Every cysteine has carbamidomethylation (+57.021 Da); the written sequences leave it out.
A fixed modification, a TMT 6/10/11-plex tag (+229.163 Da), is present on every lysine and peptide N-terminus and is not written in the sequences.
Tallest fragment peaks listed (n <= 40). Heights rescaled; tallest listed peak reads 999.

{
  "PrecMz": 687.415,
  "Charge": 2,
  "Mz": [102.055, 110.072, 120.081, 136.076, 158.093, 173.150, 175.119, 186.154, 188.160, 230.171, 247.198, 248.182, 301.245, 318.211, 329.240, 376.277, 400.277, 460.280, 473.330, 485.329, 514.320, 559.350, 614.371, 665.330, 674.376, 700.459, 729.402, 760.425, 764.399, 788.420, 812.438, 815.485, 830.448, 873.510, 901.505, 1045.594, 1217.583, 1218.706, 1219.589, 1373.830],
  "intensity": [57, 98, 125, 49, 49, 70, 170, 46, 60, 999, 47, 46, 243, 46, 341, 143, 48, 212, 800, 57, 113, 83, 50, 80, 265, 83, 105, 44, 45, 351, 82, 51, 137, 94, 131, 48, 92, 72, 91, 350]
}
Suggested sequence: VMVDNIPK 99%
Modifications: only the fixed ones
Molecular formula: C56[13C]8H110N12[15N]2O16S
Intensity explained: 70%
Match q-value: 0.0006
Protein match: Exocyst complex component 6B (EXOC6B, Q9Y2D4)
Location: 182-189
Protein's organism: Homo sapiens
Order not shown by the fragments: none
Peak identities: intact tag at 230.171, y(2) at 473.330, b(5) at 788.420, p at 1373.830, b(1) at 329.240, b(4) at 674.376, a(1) at 301.245, b(2) at 460.280, y(1) at 376.277, b(6) at 901.505, a(6) at 873.510, b(3) at 559.350, y(4) at 700.459, y(5) at 815.485, y(7) at 1045.594, a(5) at 760.425

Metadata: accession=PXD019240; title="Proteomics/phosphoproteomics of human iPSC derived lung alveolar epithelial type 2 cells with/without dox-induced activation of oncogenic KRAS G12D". Species sampled: Homo sapiens. Conditions of this sample: strain: iPSC line with NKX2-1 GFP and SFTPC tdTomato reporters; material: iPSC-derived alveolar epithelial type 2 cells; genotype: doxycycline-inducible KRAS G12D in AAVS1; extract: whole proteome; tmt mix: doxycycline vs vehicle. Digestion: trypsin. Instrument | Q Exactive HF-X. Fragments with a clear isotope pattern were recalculated as singly charged ions.